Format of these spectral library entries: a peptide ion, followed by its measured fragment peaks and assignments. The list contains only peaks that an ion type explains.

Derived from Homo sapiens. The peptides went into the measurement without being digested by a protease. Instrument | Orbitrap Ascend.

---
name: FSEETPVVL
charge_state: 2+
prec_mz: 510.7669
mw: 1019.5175
masses: [120.081, 132.102, 231.170, 296.197, 346.122, 397.244, 427.291, 475.182, 493.194, 576.231, 594.239, 673.286, 691.293, 762.368, 772.353, 790.362, 871.425, 889.428]
heights: [32, 53, 82, 16, 8, 8, 9, 9, 14, 37, 32, 20, 29, 18, 44, 100, 19, 20]
label: ["immonium F", "y1+", "y2+", "internal-PVV", "internal-SEE", "internal-TPVV", "y4+", "b4-H2O+", "b4+", "b5-H2O+", "b5+", "b6-H2O+", "b6+", "a7+", "b7-H2O+", "b7+", "b8-H2O+", "b8+"]
Match confidence: high

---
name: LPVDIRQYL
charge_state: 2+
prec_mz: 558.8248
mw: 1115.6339
masses: [132.102, 136.076, 169.134, 183.149, 197.128, 211.144, 229.118, 312.155, 411.746, 425.240, 493.277, 579.325, 692.410, 807.437, 822.485, 906.505, 986.540, 1003.558, 1116.640]
heights: [3, 5, 11, 6, 4, 5, 2, 3, 1, 1, 3, 5, 23, 48, 1, 35, 1, 100, 17]
label: ["y1+", "immonium Y", "internal-PV-CO", "a2+", "internal-PV", "b2+", "internal-DI", "internal-PVD", "b7++", "b4+", "b8++", "y4+", "y5+", "y6+", "b7+", "y7+", "y8-NH3+", "y8+", "parent+"]
Match confidence: high

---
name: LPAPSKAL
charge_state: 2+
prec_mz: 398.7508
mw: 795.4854
masses: [132.102, 141.102, 169.097, 183.149, 198.124, 203.140, 211.144, 216.135, 282.183, 313.187, 331.235, 384.224, 418.267, 481.276, 497.309, 515.319, 552.316, 568.345, 586.356, 647.386, 665.401, 683.409]
heights: [3, 30, 17, 12, 2, 3, 9, 7, 3, 24, 9, 23, 4, 3, 3, 100, 3, 3, 30, 3, 2, 74]
label: ["y1+", "internal-PA-CO", "internal-PA", "a2+", "internal-SK-H2O", "y2+", "b2+", "internal-SK", "b3+", "internal-PSK", "y3+", "internal-APSK", "y4+", "internal-PAPSK", "y5-H2O+", "y5+", "internal-PAPSKA", "y6-H2O+", "y6+", "b7-H2O+", "b7+", "y7+"]
Match confidence: high

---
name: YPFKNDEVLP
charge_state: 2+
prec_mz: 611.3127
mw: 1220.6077
masses: [116.071, 120.081, 136.076, 229.155, 233.129, 261.124, 328.224, 359.123, 373.224, 383.182, 458.188, 536.288, 765.351, 866.402, 894.400, 943.489, 965.474, 975.460, 993.468, 1058.557, 1078.559, 1088.535, 1106.552]
heights: [48, 3, 11, 16, 5, 3, 2, 2, 3, 3, 2, 3, 2, 2, 33, 13, 31, 6, 100, 2, 34, 3, 78]
label: ["y1+", "immonium F", "immonium Y", "y2+", "a2+", "b2+", "y3+", "internal-NDE", "internal-PFK", "b6++", "internal-NDEV", "b4+", "b6+", "a7+", "b7+", "y8-H2O+", "a8+", "b8-H2O+", "b8+", "y9+", "a9+", "b9-H2O+", "b9+"]
Match confidence: high

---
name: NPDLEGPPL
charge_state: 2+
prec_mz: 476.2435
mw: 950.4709
masses: [132.102, 195.077, 212.103, 229.155, 309.119, 326.208, 327.131, 440.213]
heights: [35, 23, 25, 100, 14, 15, 17, 23]
label: ["y1+", "b2-NH3+", "b2+", "y2+", "b3-H2O+", "y3+", "b3+", "b4+"]
Match confidence: high